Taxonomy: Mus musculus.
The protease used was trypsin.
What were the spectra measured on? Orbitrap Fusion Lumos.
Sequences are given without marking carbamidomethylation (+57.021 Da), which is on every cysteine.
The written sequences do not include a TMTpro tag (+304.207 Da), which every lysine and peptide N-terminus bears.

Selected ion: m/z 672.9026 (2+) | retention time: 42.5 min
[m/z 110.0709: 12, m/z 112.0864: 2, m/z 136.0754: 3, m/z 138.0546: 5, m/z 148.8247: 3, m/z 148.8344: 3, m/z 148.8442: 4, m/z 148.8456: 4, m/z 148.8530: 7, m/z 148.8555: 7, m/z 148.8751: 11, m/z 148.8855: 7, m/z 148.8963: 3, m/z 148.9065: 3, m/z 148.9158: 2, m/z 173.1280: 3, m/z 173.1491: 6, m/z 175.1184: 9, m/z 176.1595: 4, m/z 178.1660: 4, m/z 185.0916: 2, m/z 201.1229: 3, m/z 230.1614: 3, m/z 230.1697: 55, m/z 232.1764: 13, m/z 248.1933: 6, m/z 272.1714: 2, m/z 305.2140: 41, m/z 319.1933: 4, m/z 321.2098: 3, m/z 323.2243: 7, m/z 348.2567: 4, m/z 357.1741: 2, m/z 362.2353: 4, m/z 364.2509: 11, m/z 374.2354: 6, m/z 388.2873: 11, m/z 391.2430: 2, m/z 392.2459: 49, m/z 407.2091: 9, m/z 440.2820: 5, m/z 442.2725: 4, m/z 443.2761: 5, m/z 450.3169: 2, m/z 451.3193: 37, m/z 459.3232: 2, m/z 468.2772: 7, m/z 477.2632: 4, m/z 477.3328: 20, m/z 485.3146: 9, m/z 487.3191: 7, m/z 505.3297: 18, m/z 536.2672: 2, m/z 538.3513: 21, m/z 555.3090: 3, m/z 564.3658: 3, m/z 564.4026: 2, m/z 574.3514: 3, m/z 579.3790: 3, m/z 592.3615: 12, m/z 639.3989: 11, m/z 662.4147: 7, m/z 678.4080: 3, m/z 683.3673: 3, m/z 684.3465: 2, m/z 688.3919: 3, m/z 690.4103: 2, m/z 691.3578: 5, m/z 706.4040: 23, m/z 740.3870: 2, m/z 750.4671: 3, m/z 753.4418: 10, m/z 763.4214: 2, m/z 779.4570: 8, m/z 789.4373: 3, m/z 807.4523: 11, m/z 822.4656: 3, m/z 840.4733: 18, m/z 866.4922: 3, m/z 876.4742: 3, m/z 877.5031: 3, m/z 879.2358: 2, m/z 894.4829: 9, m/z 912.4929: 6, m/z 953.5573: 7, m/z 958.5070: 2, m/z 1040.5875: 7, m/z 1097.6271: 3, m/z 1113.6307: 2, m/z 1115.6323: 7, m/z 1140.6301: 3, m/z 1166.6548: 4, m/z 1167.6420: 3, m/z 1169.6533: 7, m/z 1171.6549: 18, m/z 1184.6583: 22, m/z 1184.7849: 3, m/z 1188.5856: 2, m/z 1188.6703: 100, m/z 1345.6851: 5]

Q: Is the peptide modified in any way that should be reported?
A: No, there is none to report.

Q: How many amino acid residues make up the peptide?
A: 7 residues long.

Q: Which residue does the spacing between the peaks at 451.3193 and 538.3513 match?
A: The separation is 87.0320, consistent with serine (S) at residue mass 87.0320.

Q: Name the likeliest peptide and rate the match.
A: SISNTSK
Certainty: 99%

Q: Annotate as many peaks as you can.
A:
305.2140	cleaved tag
364.2509	a1
392.2459	b1
451.3193	y1
468.2772	y6-H2O++
477.3328	a2
487.3191	b2-H2O
505.3297	b2
538.3513	y2
564.3658	a3
574.3514	b3-H2O
592.3615	b3
639.3989	y3
678.4080	a4
688.3919	b4-H2O
706.4040	b4
753.4418	y4
779.4570	a5
789.4373	b5-H2O
807.4523	b5
822.4656	y5-H2O
840.4733	y5
866.4922	a6
876.4742	b6-H2O
894.4829	b6
953.5573	y6

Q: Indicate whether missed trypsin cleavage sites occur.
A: None were missed.